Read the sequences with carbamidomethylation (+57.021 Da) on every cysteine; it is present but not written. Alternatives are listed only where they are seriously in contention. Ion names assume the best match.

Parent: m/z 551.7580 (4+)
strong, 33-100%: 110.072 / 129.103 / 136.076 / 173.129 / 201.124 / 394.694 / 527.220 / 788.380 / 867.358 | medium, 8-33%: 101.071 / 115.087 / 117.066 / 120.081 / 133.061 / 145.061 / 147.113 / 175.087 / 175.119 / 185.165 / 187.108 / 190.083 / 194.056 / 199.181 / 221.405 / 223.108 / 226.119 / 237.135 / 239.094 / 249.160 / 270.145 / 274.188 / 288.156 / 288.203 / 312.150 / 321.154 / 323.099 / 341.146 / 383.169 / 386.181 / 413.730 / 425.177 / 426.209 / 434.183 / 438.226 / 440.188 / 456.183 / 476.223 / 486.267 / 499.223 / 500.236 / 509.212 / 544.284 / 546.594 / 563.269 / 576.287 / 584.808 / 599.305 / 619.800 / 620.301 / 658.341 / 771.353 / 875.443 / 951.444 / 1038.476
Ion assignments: 133.061 (y1) | 190.083 (y2) | 426.209 (y4) | 563.269 (y5) | 788.380 (y7) | 394.694 (y7²⁺) | 951.444 (y8) | 476.223 (y8²⁺) | 1038.476 (y9) | 576.287 (y10²⁺) | 619.800 (y11²⁺) | 145.061 (b2) | 456.183 (b5) | 527.220 (b6) | 867.358 (b9) | 434.183 (b9²⁺) | 771.353 (y7-NH3) | 386.181 (y7-NH3²⁺) | 509.212 (b6-H2O) | 425.177 (b9-H2O²⁺) | 117.066 (a2) | 499.223 (a6) | 173.129 (internal SL-CO) | 187.108 (internal VS) | 201.124 (internal SL) | 226.119 (internal PQ) | 237.135 (internal HV) | 270.145 (internal SLS-H2O) | 288.156 (internal SLS) | 341.146 (internal PQD) | 383.169 (internal SSHA) | 500.236 (internal PQHH) | 599.305 (internal PQHHV) | 101.071 (imm(Q)) | 110.072 (imm(H)) | 136.076 (imm(Y)) | 620.301 (y11²⁺ 13C)
Call: SGSSHAPQDVSLSYPQHHVGN, very high, 99%
Mods: none; Monoisotopic mass: 2203.0043 Da; Mass error: -0.6 ppm; Intensity explained: 68%; Bonds covered: 13 of 20; Measured neutral mass: 2203.003 Da

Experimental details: The biological source of the sample is Homo sapiens. Experimental condition: material: bladder tissue; method: LC-MS/MS, Q Exactive HF. Peptide fragmentation: HCD.